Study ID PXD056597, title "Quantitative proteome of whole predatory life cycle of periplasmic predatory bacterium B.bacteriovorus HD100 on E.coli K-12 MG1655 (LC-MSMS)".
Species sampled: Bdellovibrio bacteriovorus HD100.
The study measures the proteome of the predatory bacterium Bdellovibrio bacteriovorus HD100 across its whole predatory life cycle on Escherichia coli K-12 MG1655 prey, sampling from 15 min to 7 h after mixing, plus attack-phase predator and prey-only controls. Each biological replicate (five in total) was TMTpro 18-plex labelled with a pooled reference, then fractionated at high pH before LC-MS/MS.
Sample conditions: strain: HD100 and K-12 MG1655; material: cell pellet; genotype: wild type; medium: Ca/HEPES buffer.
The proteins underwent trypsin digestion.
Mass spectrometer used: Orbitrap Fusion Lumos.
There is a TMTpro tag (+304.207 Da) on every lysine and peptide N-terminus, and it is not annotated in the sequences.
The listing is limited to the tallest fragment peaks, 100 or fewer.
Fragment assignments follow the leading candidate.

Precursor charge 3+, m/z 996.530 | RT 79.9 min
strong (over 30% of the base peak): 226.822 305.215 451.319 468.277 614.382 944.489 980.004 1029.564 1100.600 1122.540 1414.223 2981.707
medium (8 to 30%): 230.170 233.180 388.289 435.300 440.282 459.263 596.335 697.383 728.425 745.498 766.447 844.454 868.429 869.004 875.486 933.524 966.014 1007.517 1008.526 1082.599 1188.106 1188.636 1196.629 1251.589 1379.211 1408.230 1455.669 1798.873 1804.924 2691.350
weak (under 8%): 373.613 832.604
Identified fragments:
tag ion 305.22
a1 440.28
y1 451.32
b1 468.28
b2 596.34
y2 614.38
b3 697.38
y3 728.43
b4 844.45
y10++ 869.00
y4 875.49
y11++ 933.52
b10++ 944.49
b11++ 980.00
b5 1007.52
b5 isotope 1008.53
y6 1029.56
y7 1100.60
b6 1122.54
y15-NH3++ 1188.11
y15++ 1196.63
b7 1251.59
b9 1455.67
Plausible peptides:
  YQTFYDEGFKAPGFNYK: 0.99
Mods: only the fixed ones; Cleavages seen: 14 of 16; Organism: Bdellovibrio bacteriovorus; Neutral mass: 2986.568 Da; Order taken from the database: G8-F9, P12-G13